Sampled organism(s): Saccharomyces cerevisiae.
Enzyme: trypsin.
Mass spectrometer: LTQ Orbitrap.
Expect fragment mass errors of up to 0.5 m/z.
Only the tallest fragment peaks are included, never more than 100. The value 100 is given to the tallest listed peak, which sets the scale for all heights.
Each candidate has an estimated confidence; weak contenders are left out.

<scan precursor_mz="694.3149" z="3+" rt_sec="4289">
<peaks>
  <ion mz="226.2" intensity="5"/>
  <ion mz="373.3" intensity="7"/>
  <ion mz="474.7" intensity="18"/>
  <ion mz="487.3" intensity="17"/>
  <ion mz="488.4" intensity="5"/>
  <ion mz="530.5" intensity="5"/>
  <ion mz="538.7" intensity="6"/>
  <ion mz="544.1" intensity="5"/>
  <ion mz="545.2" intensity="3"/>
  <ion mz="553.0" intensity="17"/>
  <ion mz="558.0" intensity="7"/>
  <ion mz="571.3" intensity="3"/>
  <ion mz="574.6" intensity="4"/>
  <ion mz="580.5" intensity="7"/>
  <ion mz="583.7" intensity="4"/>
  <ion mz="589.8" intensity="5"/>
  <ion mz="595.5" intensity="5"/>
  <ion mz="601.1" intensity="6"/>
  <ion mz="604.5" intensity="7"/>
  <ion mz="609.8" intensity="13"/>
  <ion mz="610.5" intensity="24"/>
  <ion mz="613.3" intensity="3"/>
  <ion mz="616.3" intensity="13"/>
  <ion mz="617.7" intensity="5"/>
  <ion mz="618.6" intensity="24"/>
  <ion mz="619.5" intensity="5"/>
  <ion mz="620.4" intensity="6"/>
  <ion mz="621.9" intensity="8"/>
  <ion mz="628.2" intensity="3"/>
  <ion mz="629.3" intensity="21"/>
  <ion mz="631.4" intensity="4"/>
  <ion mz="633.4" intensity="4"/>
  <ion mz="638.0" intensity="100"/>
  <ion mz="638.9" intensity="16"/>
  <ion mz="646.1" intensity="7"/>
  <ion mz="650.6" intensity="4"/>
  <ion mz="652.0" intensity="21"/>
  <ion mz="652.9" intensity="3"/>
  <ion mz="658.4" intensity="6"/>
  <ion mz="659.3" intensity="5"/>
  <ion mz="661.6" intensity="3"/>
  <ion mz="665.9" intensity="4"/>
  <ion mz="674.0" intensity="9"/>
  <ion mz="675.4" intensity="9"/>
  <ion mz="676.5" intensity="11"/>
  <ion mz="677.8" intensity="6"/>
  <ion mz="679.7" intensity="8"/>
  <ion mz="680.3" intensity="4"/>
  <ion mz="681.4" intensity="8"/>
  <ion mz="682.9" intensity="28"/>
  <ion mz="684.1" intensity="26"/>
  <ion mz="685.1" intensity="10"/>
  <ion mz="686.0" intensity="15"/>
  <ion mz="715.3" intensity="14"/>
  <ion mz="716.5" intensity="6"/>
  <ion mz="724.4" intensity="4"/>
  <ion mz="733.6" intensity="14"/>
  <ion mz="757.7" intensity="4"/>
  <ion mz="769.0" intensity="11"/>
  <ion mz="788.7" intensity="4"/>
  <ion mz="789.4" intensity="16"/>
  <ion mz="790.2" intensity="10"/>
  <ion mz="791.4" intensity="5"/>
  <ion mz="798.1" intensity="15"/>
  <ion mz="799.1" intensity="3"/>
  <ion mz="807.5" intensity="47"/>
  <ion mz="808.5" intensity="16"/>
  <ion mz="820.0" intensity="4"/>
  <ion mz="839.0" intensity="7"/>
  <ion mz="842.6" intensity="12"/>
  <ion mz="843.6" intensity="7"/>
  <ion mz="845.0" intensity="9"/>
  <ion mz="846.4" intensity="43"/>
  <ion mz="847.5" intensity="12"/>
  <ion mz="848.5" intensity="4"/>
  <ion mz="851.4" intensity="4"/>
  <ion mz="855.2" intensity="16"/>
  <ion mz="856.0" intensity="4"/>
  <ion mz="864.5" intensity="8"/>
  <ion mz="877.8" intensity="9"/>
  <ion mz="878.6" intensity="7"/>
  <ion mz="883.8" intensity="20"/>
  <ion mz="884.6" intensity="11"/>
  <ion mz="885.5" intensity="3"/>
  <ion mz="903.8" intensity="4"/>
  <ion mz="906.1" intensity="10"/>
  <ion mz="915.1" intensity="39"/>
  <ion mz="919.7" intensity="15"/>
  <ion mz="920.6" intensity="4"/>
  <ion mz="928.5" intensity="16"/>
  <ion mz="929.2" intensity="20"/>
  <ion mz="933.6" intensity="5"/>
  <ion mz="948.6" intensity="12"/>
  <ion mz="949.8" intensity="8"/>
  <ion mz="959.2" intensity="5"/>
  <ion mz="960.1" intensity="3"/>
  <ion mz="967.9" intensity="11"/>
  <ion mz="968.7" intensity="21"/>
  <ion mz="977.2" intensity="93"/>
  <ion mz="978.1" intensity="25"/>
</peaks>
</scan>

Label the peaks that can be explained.
373.3	y3
487.3	y4
616.3	y5
715.3	y6
846.4	y7
638.0	y10^2
769.0	y12^2
842.6	y13^2
877.8	y14^2
928.5	y15^2
977.2	y16^2
226.2	b2
807.5	b7
553.0	b9^2
618.6	b10^2
733.6	b12^2
798.1	b13^2
855.2	b14^2
967.9	b16^2 or y16-H2O^2
488.4	y4 13C
716.5	y6 13C
808.5	b7 13C
847.5	y7 13C

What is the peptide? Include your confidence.
KPTAFFDC[+57.0215]HMMVENPEK [firm]

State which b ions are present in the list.
b2, b7, b9, b10, b12, b13 and b14.